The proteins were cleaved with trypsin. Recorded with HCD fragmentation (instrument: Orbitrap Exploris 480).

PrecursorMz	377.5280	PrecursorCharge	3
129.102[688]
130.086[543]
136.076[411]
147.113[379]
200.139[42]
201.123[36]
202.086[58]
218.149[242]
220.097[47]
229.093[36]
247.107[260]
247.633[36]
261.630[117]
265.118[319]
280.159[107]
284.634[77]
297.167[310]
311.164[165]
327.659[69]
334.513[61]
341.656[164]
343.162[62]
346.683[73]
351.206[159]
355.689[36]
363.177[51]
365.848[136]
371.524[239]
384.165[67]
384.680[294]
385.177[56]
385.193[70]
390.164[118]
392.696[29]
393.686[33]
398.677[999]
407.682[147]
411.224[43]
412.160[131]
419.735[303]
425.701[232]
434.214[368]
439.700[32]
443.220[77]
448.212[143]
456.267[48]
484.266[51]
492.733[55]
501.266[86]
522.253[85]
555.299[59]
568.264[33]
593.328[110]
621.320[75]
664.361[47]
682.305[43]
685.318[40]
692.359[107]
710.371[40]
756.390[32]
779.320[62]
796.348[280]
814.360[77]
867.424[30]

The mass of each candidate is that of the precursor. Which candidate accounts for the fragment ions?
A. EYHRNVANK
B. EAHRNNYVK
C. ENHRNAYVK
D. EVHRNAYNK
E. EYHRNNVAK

Option E, EYHRNNVAK. Counting the matched b and y ions gives 5 for A, 3 for B, 3 for C, 3 for D and 8 for E.

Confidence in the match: confident
Peak labels:
y1-H2O: 129.102
y1-NH3: 130.086
Imm-Y: 136.076
y1: 147.113
y2-H2O: 200.139
y2-NH3: 201.123
y2: 218.149
int. NN: 229.093
a2: 265.118
y7+++: 280.159
b4-H2O++: 284.634
y8+++: 334.513
b5-H2O++: 341.656
y6++: 351.206
precursor-H2O+++: 371.524
int. RNN: 385.193
b6-H2O++: 398.677
b6++: 407.682
y7-NH3++: 411.224
b3-H2O: 412.160
y7++: 419.735
b7-H2O++: 448.212
b8++: 492.733
y8++: 501.266
int. HRNN: 522.253
b4-H2O: 568.264
b5-H2O: 682.305
b6-H2O: 796.348
b6: 814.360